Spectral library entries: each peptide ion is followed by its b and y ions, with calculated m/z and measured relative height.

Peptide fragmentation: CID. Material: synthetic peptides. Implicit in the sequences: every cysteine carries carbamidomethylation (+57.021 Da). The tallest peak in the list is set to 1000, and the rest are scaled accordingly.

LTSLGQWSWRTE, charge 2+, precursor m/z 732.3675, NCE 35
<peaks>
> 678.321 1000 <y(5)>
> 1049.480 976 <y(8)>
> 864.400 843 <y(6)>
> 405.209 711 <y(3)>
> 625.302 639 <y(10)²⁺>
> 591.289 614 <y(4)>
> 1215.627 434 <b(10)>
> 658.841 398 <b(11)²⁺>
> 608.317 385 <b(10)²⁺>
> 992.458 301 <y(7)>
> 1249.596 277 <y(10)>
> 581.786 217 <y(9)²⁺>
> 600.335 217 <b(6)>
> 786.414 217 <b(7)>
> 1059.526 157 <b(9)>
> 1162.564 157 <y(9)>
> 675.826 133 <y(11)²⁺>
> 873.446 120 <b(8)>
> 249.108 108 <y(2)>
> 496.733 60 <y(7)²⁺>
> 525.244 60 <y(8)²⁺>
> 415.255 48 <b(4)>
> 472.277 48 <b(5)>
> 215.139 36 <b(2)>
> 1316.675 36 <b(11)>
> 302.171 24 <b(3)>
> 432.704 12 <y(6)²⁺>
> 1350.644 12 <y(11)>
</peaks>

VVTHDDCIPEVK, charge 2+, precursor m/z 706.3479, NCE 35
<peaks>
> 607.280 1000 <y(10)²⁺>
> 940.419 600 <b(8)>
> 472.277 520 <y(4)>
> 556.756 510 <y(9)²⁺>
> 975.445 360 <y(8)>
> 1166.515 260 <b(10)>
> 860.418 170 <y(7)>
> 246.181 160 <y(2)>
> 656.814 150 <y(11)²⁺>
> 1213.552 140 <y(10)>
> 745.391 110 <y(6)>
> 552.278 100 <b(5)>
> 667.305 90 <b(6)>
> 1112.504 90 <y(9)>
> 1265.583 80 <b(11)>
> 583.761 60 <b(10)²⁺>
> 827.335 60 <b(7)>
> 437.251 40 <b(4)>
> 585.361 40 <y(5)>
> 633.295 30 <b(11)²⁺>
> 430.713 20 <y(7)²⁺>
> 488.226 20 <y(8)²⁺>
> 519.240 20 <b(9)²⁺>
> 1037.472 20 <b(9)>
> 373.199 10 <y(6)²⁺>
> 375.224 10 <y(3)>
</peaks>

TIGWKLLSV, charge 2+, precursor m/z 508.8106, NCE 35
<peaks>
> 802.482 1000 <y(7)>
> 215.139 250 <b(2)>
> 812.503 160 <b(7)>
> 205.118 90 <y(2)>
> 450.271 90 <b(8)²⁺>
> 458.240 70 <b(4)>
> 559.381 60 <y(5)>
> 899.535 60 <b(8)>
> 431.286 50 <y(4)>
> 745.461 40 <y(6)>
> 272.160 20 <b(3)>
> 406.755 20 <b(7)²⁺>
> 699.419 20 <b(6)>
> 318.202 10 <y(3)>
> 401.745 10 <y(7)²⁺>
> 586.335 10 <b(5)>
</peaks>

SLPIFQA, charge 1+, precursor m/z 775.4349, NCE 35
<peaks>
> 575.319 1000 <y(5)>
> 686.387 250 <b(6)>
> 558.329 160 <b(5)>
> 365.182 70 <y(3)>
> 411.260 30 <b(4)>
</peaks>

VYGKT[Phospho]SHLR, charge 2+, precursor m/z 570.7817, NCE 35
<peaks>
> 521.247 1000 <y(8)²⁺>
> 512.294 160 <y(4)>
> 439.716 110 <y(7)²⁺>
> 878.424 50 <y(7)>
> 175.119 20 <y(1)>
> 425.262 20 <y(3)>
> 448.255 20 <b(4)>
> 483.726 20 <b(8)²⁺>
> 693.308 20 <y(5)>
> 966.444 20 <b(8)>
> 263.139 10 <b(2)>
> 320.160 10 <b(3)>
</peaks>

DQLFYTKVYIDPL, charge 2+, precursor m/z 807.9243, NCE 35
<peaks>
> 1271.667 1000 <b(10)>
> 1386.694 875 <b(11)>
> 742.377 604 <b(12)²⁺>
> 344.182 438 <y(3)>
> 995.520 312 <b(8)>
> 1158.583 281 <b(9)>
> 1111.603 260 <y(9)>
> 620.329 250 <y(5)>
> 579.795 208 <b(9)²⁺>
> 693.851 188 <b(11)²⁺>
> 719.397 167 <y(6)>
> 768.356 146 <b(6)>
> 948.540 146 <y(8)>
> 750.411 135 <y(12)²⁺>
> 1258.672 135 <y(10)>
> 667.309 115 <b(5)>
> 847.492 115 <y(7)>
> 229.155 104 <y(2)>
> 357.177 94 <b(3)>
> 686.382 94 <y(11)²⁺>
> 504.245 83 <b(4)>
> 896.451 83 <b(7)>
> 457.266 73 <y(4)>
> 1371.756 52 <y(11)>
> 629.840 42 <y(10)²⁺>
> 636.337 42 <b(10)²⁺>
> 244.093 31 <b(2)>
> 424.250 21 <y(7)²⁺>
> 498.263 21 <b(8)²⁺>
> 448.729 10 <b(7)²⁺>
</peaks>

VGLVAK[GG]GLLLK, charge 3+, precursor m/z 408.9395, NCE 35
<peaks>
> 563.371 1000 <y(10)²⁺>
> 428.784 710 <y(7)²⁺>
> 534.861 660 <y(9)²⁺>
> 543.386 490 <y(5)>
> 393.266 400 <y(6)²⁺>
> 478.319 380 <y(8)²⁺>
> 341.716 290 <b(6)²⁺>
> 373.281 220 <y(3)>
> 270.181 190 <b(3)>
> 369.250 170 <b(4)>
> 260.197 100 <y(2)>
> 440.287 100 <b(5)>
> 147.113 70 <y(1)>
> 157.097 70 <b(2)>
> 486.365 70 <y(4)>
> 856.561 40 <y(7)>
> 370.227 30 <b(7)²⁺>
> 483.311 30 <b(9)²⁺>
> 539.853 30 <b(10)²⁺>
> 426.769 20 <b(8)²⁺>
> 682.425 20 <b(6)>
> 243.686 10 <y(4)²⁺>
> 272.197 10 <y(5)²⁺>
> 739.446 10 <b(7)>
> 785.524 10 <y(6)>
> 965.614 10 <b(9)>
</peaks>

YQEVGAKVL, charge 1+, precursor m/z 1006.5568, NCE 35
<peaks>
> 875.462 1000 <b(8)>
> 648.299 160 <b(6)>
> 776.394 150 <b(7)>
> 586.392 80 <y(6)>
> 487.324 60 <y(5)>
> 520.240 60 <b(4)>
> 421.172 50 <b(3)>
> 715.435 50 <y(7)>
> 359.265 30 <y(3)>
> 292.129 20 <b(2)>
> 430.302 20 <y(4)>
> 577.262 20 <b(5)>
</peaks>

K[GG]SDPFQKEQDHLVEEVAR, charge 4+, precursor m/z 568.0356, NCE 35
<peaks>
> 608.979 1000 <y(15)³⁺>
> 445.204 180 <b(3)>
> 603.310 140 <y(5)>
> 702.378 80 <y(6)>
> 523.255 70 <b(12)³⁺>
> 485.560 60 <b(11)³⁺>
> 727.837 60 <b(11)²⁺>
> 476.764 40 <y(8)²⁺>
> 556.278 30 <b(13)³⁺>
> 647.322 30 <y(16)³⁺>
> 662.828 30 <y(11)²⁺>
> 676.332 30 <y(17)³⁺>
> 726.876 30 <y(12)²⁺>
> 330.177 20 <b(2)>
> 474.267 20 <y(4)>
> 815.462 20 <y(7)>
> 345.224 10 <y(3)>
> 542.257 10 <b(4)>
> 599.292 10 <b(14)³⁺>
> 642.306 10 <b(15)³⁺>
> 659.307 10 <b(10)²⁺>
> 689.325 10 <b(5)>
</peaks>

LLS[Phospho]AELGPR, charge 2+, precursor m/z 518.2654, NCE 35
<peaks>
> 809.355 1000 <y(7)>
> 329.193 700 <y(3)>
> 442.277 470 <y(4)>
> 321.682 410 <y(6)²⁺>
> 227.175 390 <b(2)>
> 461.723 340 <y(8)²⁺>
> 571.320 240 <y(5)>
> 272.172 230 <y(2)>
> 642.357 210 <y(6)>
> 594.253 170 <b(5)>
> 394.174 160 <b(3)>
> 707.338 100 <b(6)>
> 175.119 70 <y(1)>
> 405.181 60 <y(7)²⁺>
> 465.211 50 <b(4)>
> 922.439 40 <y(8)>
> 764.359 30 <b(7)>
> 861.412 30 <b(8)>
> 286.164 10 <y(5)²⁺>
</peaks>

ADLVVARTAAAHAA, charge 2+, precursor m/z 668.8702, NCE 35
<peaks>
> 624.346 1000 <b(13)²⁺>
> 588.828 880 <b(12)²⁺>
> 575.838 780 <y(12)²⁺>
> 1039.589 550 <b(11)>
> 968.552 160 <b(10)>
> 938.517 140 <y(10)>
> 839.448 110 <y(9)>
> 633.352 100 <y(13)²⁺>
> 897.515 90 <b(9)>
> 298.151 80 <y(3)>
> 469.762 60 <y(10)²⁺>
> 369.188 50 <y(4)>
> 440.225 50 <y(5)>
> 612.310 50 <y(7)>
> 300.155 40 <b(3)>
> 399.224 40 <b(4)>
> 498.292 40 <b(5)>
> 768.411 40 <y(8)>
> 511.262 30 <y(6)>
> 519.296 30 <y(11)²⁺>
> 725.430 30 <b(7)>
> 484.780 20 <b(10)²⁺>
> 520.298 20 <b(11)²⁺>
> 569.329 20 <b(6)>
> 826.478 20 <b(8)>
> 1037.585 20 <y(11)>
> 1150.669 10 <y(12)>
</peaks>

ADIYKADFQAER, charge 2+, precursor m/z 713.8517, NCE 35
<peaks>
> 836.390 1000 <y(7)>
> 620.820 690 <y(10)²⁺>
> 964.485 400 <y(8)>
> 765.353 370 <y(6)>
> 564.278 350 <y(9)²⁺>
> 650.326 350 <y(5)>
> 777.378 180 <b(7)>
> 300.155 150 <b(3)>
> 662.351 120 <b(6)>
> 1127.548 120 <y(9)>
> 482.746 110 <y(8)²⁺>
> 463.219 70 <b(4)>
> 678.333 70 <y(11)²⁺>
> 503.257 60 <y(4)>
> 591.314 60 <b(5)>
> 418.698 50 <y(7)²⁺>
> 1252.584 40 <b(11)>
> 375.199 30 <y(3)>
> 924.446 30 <b(8)>
> 1052.505 30 <b(9)>
> 304.162 20 <y(2)>
> 1123.542 10 <b(10)>
</peaks>